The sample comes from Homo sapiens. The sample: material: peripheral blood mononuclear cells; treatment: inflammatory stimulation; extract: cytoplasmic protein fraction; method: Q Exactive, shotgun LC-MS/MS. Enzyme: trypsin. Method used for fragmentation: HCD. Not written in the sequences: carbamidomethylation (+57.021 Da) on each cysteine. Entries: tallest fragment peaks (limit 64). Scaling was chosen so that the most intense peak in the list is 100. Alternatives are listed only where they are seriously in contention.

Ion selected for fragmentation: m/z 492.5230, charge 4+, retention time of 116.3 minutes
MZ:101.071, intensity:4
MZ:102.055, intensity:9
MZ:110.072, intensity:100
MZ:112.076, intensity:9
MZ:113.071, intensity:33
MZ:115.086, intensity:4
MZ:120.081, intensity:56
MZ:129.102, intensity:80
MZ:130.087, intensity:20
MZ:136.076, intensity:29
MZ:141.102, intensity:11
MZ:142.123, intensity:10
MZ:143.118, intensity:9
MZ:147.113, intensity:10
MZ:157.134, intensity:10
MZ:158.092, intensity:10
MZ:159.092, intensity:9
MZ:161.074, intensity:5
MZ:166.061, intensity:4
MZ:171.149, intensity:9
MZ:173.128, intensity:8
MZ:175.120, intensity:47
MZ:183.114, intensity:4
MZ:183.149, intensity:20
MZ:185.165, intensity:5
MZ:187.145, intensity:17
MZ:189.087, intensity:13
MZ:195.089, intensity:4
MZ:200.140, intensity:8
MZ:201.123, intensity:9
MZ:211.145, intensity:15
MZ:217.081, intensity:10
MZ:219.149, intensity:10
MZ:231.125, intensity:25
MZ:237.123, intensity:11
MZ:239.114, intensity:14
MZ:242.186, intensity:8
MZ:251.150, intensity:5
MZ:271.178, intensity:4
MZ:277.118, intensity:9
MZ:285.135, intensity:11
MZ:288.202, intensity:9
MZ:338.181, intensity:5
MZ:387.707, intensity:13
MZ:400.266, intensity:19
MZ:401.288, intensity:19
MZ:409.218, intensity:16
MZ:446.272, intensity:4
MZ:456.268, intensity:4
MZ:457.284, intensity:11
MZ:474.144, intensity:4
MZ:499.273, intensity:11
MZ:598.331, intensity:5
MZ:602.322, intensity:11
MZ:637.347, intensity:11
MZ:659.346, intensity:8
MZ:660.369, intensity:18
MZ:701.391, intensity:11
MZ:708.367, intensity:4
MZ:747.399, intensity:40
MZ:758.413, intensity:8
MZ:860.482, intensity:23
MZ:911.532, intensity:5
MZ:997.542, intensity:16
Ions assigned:
175.12,y1 +R
288.20,y2 +L
401.29,y3 +L
660.37,y6 +SGD
747.40,y7 +S
860.48,y8 +L
997.54,y9 +H
499.27,y9^2+
598.33,b16^3+
158.09,y1-NH3
271.18,y2-NH3
602.32,b10-NH3^2+
187.15,a2
173.13,int LS-CO
183.11,int LS-H2O
201.12,int LS
239.11,int TH
242.19,int LK
251.15,int HL
277.12,int FE
285.14,int HF
338.18,int HLS
102.06,immonium E
110.07,immonium H
120.08,immonium F
Best match: ITTHFELKHLSSGDLLR, 90%
Modified residues: none
Molecular formula: C88H143N25O26
Bonds covered: 7 of 16
Protein: GTP:AMP phosphotransferase AK3, mitochondrial (AK3, Q9UIJ7)
Organism: Homo sapiens
Order not fixed by the main ion series: I1-K8, S12-D14